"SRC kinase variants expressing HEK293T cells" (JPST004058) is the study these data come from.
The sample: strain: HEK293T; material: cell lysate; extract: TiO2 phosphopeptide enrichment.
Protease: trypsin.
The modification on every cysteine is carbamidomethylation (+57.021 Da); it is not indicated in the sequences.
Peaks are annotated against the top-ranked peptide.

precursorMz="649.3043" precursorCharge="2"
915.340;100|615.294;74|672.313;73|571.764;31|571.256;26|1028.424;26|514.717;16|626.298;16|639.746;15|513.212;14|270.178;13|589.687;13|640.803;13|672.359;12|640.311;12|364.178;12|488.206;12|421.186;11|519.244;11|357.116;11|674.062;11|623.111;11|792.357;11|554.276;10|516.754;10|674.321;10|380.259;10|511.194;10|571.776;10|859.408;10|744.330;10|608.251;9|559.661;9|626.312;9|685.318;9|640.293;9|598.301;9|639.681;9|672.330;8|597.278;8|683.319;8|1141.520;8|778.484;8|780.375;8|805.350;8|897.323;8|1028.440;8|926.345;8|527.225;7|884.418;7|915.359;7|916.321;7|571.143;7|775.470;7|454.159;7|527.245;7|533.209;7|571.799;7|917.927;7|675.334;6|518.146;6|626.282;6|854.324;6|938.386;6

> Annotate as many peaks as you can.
[(421.19, "y4"), (615.29, "y6 +PP"), (672.31, "y7 +G"), (915.34, "y8 +Y(ph)"), (1028.42, "y9 +L"), (514.72, "y9(2+)"), (1141.52, "y10 +L"), (571.26, "y10(2+)"), (270.18, "b3 +GVL"), (626.30, "b5 +LY(ph)"), (683.32, "b6 +G"), (780.38, "b7 +P"), (859.41, "b8-H2O"), (598.30, "a5"), (640.29, "precursor-H2O(2+)"), (640.80, "precursor-NH3(2+)"), (511.19, "internal LY(ph)GP"), (527.23, "internal LLY(ph)G")]

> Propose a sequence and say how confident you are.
{"GVLLY(ph)GPPGCGK": "99%"}